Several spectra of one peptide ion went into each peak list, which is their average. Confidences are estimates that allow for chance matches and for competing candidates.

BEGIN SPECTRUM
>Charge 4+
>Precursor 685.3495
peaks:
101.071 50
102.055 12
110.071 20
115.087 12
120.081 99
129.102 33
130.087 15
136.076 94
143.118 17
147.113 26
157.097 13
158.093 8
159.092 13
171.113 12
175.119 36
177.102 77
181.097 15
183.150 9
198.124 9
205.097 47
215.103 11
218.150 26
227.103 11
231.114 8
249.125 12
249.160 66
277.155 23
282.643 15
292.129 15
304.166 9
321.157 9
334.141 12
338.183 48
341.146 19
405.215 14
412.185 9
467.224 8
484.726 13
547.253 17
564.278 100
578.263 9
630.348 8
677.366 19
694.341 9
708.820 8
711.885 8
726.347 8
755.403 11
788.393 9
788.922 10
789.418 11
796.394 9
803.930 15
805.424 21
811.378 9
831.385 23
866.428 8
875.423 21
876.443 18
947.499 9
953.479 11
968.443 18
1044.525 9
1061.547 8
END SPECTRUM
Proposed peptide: LYQPQDATTNPSLILNAAQIPEYR, carrying a sodium ion in place of a proton (+21.982 Da) at an undetermined site (99%)
What each peak is: 175.119 [y(1)], 338.183 [y(2)], 467.224 [y(3)], 564.278 [y(4)], 282.643 [y(4)^2], 677.366 [y(5)], 805.424 [y(6)], 947.499 [y(8)], 1061.547 [y(9)], 277.155 [b(2)], 405.215 [b(3)], 158.093 [y(1)-NH3], 321.157 [y(2)-NH3], 547.253 [y(4)-NH3], 788.393 [y(6)-NH3], 1044.525 [y(9)-NH3], 249.160 [a(2)], 101.071 [Imm-Q], 102.055 [Imm-E], 136.076 [Imm-Y]

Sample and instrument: The sample was prepared from Escherichia coli. Fragmentation = HCD.